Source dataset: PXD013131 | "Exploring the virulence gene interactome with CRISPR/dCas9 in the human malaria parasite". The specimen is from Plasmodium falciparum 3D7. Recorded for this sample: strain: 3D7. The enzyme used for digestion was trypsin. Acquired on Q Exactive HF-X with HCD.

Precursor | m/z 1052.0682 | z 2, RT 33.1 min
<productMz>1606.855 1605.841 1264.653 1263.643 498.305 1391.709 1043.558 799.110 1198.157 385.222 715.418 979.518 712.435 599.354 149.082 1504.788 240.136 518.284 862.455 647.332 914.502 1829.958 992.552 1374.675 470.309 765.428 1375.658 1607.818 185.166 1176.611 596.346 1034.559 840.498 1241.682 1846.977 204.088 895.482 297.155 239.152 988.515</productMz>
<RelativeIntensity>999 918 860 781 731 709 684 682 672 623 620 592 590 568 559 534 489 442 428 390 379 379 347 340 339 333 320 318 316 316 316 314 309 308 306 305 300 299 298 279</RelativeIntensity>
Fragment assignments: 239.152 = b2-H2O, 240.136 = b2-NH3, 385.222 = b3, 470.309 = a4, 498.305 = b4, 518.284 = y4, 599.354 = b5, 647.332 = y5, 712.435 = b6, 840.498 = b7, 862.455 = y7, 914.502 = b17++, 979.518 = y18-NH3++, 1043.558 = precursor-NH3++, 1176.611 = y11, 1241.682 = b12, 1263.643 = y12, 1264.653 = y12 M+1, 1374.675 = y13-NH3, 1391.709 = y13, 1504.788 = y14, 1605.841 = y15, 1606.855 = y15 M+1, 1829.958 = y17-NH3, 1846.977 = y17
Proposed peptide: KQQITIQSSGGLSKEEIEK, 99%
Mods: none
Formula: C89H155N25O33
Calculated mass: 2102.1219 Da